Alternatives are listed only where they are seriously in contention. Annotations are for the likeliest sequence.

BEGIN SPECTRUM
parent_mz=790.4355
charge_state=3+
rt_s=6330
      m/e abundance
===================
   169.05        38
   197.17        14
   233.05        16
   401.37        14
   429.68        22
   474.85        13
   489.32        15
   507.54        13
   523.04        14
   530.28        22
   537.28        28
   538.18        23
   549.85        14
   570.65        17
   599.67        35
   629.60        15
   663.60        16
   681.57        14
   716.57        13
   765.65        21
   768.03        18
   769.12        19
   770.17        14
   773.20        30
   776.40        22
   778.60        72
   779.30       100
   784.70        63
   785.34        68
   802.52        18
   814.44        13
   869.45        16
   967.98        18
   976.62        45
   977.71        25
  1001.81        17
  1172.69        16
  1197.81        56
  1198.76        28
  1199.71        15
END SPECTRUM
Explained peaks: precursor-H2O^3+ = 784.70, y10 = 1197.81, b8 = 976.62, y10^2+ = 599.67, b9^2+ = 537.28, y10 isotope = 1198.76, b8 isotope = 977.71, y4 = 530.28, y8 = 1001.81, b10 = 1172.69, y5 = 629.60, y3 = 401.37, b14^2+ = 814.44
First choice: FIGIHFM[Oxidation]NPVPVMQLVELIR, strong, 90%
Error: +2.0 ppm | Bond coverage: 8 of 19 | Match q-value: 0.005 | Stretches of unproven order: F1-N8, P11-V12, M13-Q14, L18-R20

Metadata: Origin (species): Methylorubrum extorquens PA1. The study examines how rare-earth elements such as La3+ regulate methanol dehydrogenases and other proteins in the phyllosphere bacterium Methylobacterium extorquens PA1. Proteomes of bacteria recovered from Arabidopsis thaliana leaves (in planta) were compared with those of bacteria grown on plates, and La3+-regulated proteins were identified in defined media. Sample conditions: strain: PA1; material: bacterial cells; setting: in planta (Arabidopsis thaliana phyllosphere). The protein sample was treated with trypsin for digestion. Instrument = Orbitrap Fusion; fragmentation = HCD. Fragment tolerance: 0.5 m/z.